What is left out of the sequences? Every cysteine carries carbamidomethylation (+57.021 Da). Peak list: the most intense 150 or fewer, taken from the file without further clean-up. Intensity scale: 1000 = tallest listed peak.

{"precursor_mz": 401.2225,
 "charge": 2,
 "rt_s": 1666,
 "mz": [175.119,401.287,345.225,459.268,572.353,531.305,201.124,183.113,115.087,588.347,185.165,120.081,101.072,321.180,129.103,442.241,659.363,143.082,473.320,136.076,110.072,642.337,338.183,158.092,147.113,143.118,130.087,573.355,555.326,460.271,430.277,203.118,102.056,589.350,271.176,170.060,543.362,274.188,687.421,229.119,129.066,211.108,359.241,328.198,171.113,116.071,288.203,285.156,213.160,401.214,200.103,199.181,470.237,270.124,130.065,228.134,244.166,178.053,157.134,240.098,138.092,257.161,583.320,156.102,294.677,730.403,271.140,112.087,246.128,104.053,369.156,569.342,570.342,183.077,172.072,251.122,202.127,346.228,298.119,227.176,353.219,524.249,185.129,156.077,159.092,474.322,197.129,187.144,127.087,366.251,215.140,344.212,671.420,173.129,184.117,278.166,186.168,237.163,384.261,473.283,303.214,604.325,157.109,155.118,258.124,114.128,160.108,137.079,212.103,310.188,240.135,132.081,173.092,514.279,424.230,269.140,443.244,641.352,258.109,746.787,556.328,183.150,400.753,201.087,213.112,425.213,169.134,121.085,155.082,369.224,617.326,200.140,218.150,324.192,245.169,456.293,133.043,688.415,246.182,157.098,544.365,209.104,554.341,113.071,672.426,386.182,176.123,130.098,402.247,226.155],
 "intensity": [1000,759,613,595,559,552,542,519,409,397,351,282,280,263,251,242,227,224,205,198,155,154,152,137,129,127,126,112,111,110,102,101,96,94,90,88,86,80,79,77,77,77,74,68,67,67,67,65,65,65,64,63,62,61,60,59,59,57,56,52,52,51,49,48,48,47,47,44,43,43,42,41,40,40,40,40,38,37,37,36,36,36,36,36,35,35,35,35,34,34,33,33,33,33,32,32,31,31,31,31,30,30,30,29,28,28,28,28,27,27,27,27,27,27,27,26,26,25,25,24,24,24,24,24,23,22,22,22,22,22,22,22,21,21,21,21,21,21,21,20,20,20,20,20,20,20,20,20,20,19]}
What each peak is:
* 101.072 = immonium Q
* 112.087 = immonium R-NH3
* 115.087 = a2
* 143.082 = b2
* 157.109 = y1-H2O
* 158.092 = y1-NH3
* 159.092 = immonium W
* 175.119 = y1
* 176.123 = y1 13C
* 257.161 = y2-NH3
* 271.140 = b3
* 274.188 = y2
* 328.198 = y3-NH3
* 345.225 = y3
* 346.228 = y3 13C
* 386.182 = internal-AQW
* 514.279 = y4-NH3
* 531.305 = y4
* 642.337 = y5-NH3
* 659.363 = y5
* 730.403 = y6
Peptide: AAQWAVR
ID confidence: very strong, 99%
Competing matches: none close
Elemental formula: C36H56N12O9 | Mass error: +1.4 ppm | Bond coverage: 6 of 6 | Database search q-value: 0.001 | Residues the ladder does not order: none

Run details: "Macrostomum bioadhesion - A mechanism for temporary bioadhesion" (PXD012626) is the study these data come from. The biological material was derived from Macrostomum lignano. Recorded for this sample: strain: DV1; material: tail tissue; extract: deglycosylated. Protease for the digest: trypsin. Instrument: Q Exactive, HCD.